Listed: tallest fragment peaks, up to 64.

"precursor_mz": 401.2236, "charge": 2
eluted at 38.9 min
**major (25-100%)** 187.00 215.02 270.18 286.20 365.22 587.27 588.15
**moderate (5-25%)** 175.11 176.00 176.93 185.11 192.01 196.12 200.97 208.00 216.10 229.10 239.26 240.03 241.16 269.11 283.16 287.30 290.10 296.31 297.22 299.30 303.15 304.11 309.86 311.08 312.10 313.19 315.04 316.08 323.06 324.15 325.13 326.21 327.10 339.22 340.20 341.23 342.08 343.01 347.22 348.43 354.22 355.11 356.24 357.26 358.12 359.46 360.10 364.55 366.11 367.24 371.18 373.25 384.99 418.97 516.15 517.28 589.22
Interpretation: DVALIDR
Assignment confidence: likely, 80%
What each peak is: 175.11: y1, 187.00: a2, 215.02: b2, 286.20: b3, 290.10: y2, 516.15: y4, 587.27: y5, 588.15: y5 iso1

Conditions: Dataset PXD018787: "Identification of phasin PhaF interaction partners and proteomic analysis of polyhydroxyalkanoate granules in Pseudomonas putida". Origin (species): Pseudomonas putida KT2440. Sample details: strain: KT2440; material: PHA granules; medium: M63 nitrogen-limited minimal medium with 15 mM sodium octanoate; time: 24 hours; extract: glycerol gradient granule isolation. The peptides result from digestion with trypsin. Recorded with CID fragmentation (instrument: LTQ Orbitrap Velos). MS2 resolution: low (0.5 m/z tolerance).